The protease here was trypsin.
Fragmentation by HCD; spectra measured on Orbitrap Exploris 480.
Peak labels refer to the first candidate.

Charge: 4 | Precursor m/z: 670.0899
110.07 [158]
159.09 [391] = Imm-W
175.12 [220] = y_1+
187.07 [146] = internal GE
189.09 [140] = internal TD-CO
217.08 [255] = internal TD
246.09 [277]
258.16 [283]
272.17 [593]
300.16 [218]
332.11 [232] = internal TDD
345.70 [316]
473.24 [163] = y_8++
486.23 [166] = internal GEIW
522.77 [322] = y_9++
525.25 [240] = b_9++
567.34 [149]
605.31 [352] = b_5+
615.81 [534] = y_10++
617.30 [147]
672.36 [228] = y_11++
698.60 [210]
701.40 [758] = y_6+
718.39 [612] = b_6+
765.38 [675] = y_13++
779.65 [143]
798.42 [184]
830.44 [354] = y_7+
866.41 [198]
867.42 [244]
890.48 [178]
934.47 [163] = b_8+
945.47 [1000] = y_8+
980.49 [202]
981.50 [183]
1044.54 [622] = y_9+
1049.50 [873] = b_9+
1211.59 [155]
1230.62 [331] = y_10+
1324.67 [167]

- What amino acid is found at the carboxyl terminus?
  It is arginine (R).

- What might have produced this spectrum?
  AVRDYLTDDVGEIWVDEPETAKR (confidence 0.99)

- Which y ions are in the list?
  y1, y6, y7, y8, y9, y10, y11 and y13.

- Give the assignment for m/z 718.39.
  That's b_6+ at m/z 718.39, in other words the first 6 residues (AVRDYL), charge 1+.

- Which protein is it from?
  Ribonuclease G (C3Y92_07700, A0A4P6I5T2, Solidesulfovibrio carbinolicus), residues 228 to 250.

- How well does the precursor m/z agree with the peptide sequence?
  Against the calculated m/z of 670.0831, the error is +10.2 ppm.